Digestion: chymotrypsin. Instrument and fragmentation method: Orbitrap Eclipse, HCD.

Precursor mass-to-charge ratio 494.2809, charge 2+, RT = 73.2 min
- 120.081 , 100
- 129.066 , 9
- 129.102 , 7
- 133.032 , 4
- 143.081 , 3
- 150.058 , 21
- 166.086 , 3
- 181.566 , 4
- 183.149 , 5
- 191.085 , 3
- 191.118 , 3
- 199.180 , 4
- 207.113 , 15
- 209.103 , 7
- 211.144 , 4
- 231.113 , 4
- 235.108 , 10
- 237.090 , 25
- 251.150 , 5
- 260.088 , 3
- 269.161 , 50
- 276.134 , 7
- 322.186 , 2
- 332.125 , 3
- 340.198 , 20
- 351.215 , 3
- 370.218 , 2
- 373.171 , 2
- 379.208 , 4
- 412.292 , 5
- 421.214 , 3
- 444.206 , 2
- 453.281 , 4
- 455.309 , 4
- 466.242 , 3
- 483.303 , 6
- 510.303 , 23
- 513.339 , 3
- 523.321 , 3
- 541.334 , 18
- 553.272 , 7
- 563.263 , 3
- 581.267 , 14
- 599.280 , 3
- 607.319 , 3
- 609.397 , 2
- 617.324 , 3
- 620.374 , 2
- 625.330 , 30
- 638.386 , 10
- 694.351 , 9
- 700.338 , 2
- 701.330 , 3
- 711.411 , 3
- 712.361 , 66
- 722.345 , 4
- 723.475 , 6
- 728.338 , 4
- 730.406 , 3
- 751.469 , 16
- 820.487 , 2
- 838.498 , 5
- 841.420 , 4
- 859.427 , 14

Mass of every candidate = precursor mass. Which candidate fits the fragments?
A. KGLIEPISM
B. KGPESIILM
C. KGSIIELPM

A
b and y ions matched: 7 for A, 2 for B and 2 for C.

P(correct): 0.99
Fragment annotation: y1 (150.058), y2 (237.090), b4 (412.292), b5 (541.334), b6 (638.386), b7 (751.469), b8 (838.498), b5-H2O (523.321), b6-H2O (620.374), b8-H2O (820.487), a5 (513.339), a7 (723.475)